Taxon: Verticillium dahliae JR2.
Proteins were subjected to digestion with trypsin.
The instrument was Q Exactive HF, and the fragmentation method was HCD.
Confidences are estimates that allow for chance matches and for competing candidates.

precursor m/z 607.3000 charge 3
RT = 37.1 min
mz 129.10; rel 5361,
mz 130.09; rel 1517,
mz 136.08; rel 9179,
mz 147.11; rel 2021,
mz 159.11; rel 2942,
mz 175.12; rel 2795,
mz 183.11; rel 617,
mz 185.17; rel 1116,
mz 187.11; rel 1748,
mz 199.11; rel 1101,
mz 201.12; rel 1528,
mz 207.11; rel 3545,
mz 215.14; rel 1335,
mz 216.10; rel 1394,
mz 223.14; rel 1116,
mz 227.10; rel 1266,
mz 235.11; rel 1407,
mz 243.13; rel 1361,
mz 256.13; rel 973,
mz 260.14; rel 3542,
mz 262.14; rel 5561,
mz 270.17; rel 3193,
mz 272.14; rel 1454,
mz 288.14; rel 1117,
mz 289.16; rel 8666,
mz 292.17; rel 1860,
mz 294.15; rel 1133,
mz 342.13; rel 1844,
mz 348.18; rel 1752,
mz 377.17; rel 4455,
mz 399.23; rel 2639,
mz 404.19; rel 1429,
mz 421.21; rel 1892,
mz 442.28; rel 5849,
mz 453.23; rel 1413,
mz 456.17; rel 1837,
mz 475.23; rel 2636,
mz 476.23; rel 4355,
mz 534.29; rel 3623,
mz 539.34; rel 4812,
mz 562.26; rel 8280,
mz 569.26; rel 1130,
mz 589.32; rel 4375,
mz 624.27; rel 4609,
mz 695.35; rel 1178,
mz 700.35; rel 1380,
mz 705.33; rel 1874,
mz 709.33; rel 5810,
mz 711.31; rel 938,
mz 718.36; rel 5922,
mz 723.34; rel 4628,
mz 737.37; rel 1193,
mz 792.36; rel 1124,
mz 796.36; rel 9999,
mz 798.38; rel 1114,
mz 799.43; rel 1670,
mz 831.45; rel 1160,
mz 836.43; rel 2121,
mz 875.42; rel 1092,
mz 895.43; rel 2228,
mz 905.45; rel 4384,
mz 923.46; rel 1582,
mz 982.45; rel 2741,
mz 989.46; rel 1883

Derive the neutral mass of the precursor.
1818.878 Da; that is (m/z − 1.00728) times 3.

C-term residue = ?
The residue is lysine (K).

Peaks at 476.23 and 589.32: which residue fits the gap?
A residue mass of 113.08, that of leucine or isoleucine (L/I), matches the observed gap of 113.09.

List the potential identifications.
#1 YKEIPEDNIELVDDK	very strong, 99%

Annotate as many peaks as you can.
y1-18	129.10
y1-17	130.09
imm Y	136.08
y1	147.11
y2	262.14
b2	292.17
internal-PED	342.13
y3	377.17
b3	421.21
y4	476.23
b4	534.29
internal-PEDNI	569.26
y5	589.32
y12^2+	700.35
y6	718.36
y7	831.45
b7	875.42
b8	989.46

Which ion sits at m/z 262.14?
The ion observed at m/z 262.14 is y2. It represents the last 2 residues (DK), charge 1+.

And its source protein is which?
Translation machinery-associated protein 22 (BJF96_g2308, A0A2J8DMG9), residues 172 to 186 (not unique: other genes encoding it, 1).

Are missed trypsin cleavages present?
n = 1; after K2.